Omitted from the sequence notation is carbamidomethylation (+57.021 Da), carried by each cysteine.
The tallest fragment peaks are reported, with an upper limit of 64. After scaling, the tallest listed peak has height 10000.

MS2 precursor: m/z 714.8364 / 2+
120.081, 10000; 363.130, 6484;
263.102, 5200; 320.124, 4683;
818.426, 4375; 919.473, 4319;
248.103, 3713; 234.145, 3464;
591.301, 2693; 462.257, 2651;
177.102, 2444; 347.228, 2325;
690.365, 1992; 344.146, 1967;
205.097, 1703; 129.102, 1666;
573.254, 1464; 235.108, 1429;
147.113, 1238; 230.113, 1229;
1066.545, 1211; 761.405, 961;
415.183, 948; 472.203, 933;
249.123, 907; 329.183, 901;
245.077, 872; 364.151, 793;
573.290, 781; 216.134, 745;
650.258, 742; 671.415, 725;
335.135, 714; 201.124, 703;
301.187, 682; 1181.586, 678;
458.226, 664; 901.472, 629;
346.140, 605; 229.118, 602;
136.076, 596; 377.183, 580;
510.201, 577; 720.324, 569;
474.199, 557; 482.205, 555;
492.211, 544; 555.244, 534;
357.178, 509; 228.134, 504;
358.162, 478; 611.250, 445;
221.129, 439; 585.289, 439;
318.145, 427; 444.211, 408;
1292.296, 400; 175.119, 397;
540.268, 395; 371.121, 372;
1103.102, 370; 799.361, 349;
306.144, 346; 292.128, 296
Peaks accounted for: y1+ +K = 147.113 | y2+ +S = 234.145 | y3+ +I = 347.228 | y4+ +D = 462.257 | y5+ +E = 591.301 | y6+ +V = 690.365 | y7+ +A = 761.405 | y8+ +G = 818.426 | y9+ +T = 919.473 | y10+ +F = 1066.545 | b2+ +[Carbamyl]-GF = 248.103 | b3+ +D = 363.130 | b4+ +F = 510.201 | b5+ +T = 611.250 | y1-H2O+ = 129.102 | y2-H2O+ = 216.134 | y5-H2O+ = 573.290 | b6-H2O+ = 650.258 | a3+ = 335.135 | a4+ = 482.205 | internal IS = 201.124 | internal FT-CO = 221.129 | internal GAV = 228.134 | internal VE = 229.118 | internal TGA = 230.113 | internal FD-CO = 235.108 | internal ED = 245.077 | internal FT = 249.123 | internal FD = 263.102 | internal FTG = 306.144 | internal TGAV = 329.183 | internal VED = 344.146 | internal DFT-H2O = 346.140 | internal GAVE = 357.178 | internal EDI = 358.162 | internal DFT = 364.151 | internal FTGA = 377.183 | internal AVED = 415.183 | Imm-F = 120.081
Proposed peptide: [Carbamyl]-GFDFTGAVEDISK
Confidence in the match: near certain
Monoisotopic mass: 1427.6569 Da; Precursor error: +1.0 ppm; Intensity explained: 77%; Backbone bonds with an ion: 11 of 12; Measured neutral mass: 1427.658 Da; Residues whose order the peaks leave open: G1-F2

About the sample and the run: The biological source of the sample is Homo sapiens. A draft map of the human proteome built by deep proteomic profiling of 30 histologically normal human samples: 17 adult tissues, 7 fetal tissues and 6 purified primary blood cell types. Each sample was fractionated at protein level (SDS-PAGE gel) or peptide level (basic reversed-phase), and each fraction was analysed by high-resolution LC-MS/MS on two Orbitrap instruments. Sample details: clinical group: histologically normal; time: adult; material: monocytes; extract: basic reversed-phase peptide fractionation; method: basic reversed-phase fractionation, LTQ Orbitrap Elite; fraction: 08. Fragmentation was carried out by HCD.